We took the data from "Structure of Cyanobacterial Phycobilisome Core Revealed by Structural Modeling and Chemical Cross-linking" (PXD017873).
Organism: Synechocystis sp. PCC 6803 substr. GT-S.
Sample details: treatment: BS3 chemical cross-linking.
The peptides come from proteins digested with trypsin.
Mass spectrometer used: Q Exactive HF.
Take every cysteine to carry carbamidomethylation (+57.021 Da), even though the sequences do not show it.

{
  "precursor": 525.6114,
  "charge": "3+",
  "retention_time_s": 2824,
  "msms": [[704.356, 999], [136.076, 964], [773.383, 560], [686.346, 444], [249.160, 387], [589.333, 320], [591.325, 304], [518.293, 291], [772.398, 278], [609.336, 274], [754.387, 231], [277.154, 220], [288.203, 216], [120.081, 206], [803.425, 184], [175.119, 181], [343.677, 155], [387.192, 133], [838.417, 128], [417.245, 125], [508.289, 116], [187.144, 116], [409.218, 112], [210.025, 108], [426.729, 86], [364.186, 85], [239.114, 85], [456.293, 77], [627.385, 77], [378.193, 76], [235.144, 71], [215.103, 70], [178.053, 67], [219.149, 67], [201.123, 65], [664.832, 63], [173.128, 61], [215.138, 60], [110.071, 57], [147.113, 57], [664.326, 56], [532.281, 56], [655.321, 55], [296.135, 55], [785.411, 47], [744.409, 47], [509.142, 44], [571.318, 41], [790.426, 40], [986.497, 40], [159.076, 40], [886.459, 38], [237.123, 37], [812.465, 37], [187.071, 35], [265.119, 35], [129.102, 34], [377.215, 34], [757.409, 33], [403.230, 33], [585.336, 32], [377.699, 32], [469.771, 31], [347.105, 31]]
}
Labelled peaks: y1 +R (175.119); y2 +I (288.203); y3 +E (417.245); y4 +T (518.293); y5 +A (589.333); y6 +D (704.356); y7 +V (803.425); b2 +TH (239.114); b3 +G (296.135); b4 +I (409.218); b5 +V (508.289); b6 +T (609.336); b7 +Y (772.398); b9 +VD (986.497); y5-H2O (571.318); y6-H2O (686.346); y6-H2O^2 (343.677); y7-H2O (785.411); b6-H2O (591.325); b7-H2O (754.387); b7-H2O^2 (377.699); a7 (744.409); internal DA-CO (159.076); internal VT-CO (173.128); internal DA (187.071); internal VT (201.123); internal VD (215.103); internal TY-CO (237.123); internal TY (265.119); immonium H (110.071); immonium Y (136.076)
ID: THGIVTYVDATEIR 99%
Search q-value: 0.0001 | Protein match: DNA-directed RNA polymerase subunit beta (rpoB, P77965) | Location: 576-589 | Taxon: Synechocystis sp. | Order not shown by the fragments: T1-H2
Likely co-fragmented peptide: YLSPGELDR/2 at m/z 525.27, with b2 (277.154); b3 (364.186); y3 (403.230); y7 (773.383); y8 (886.459)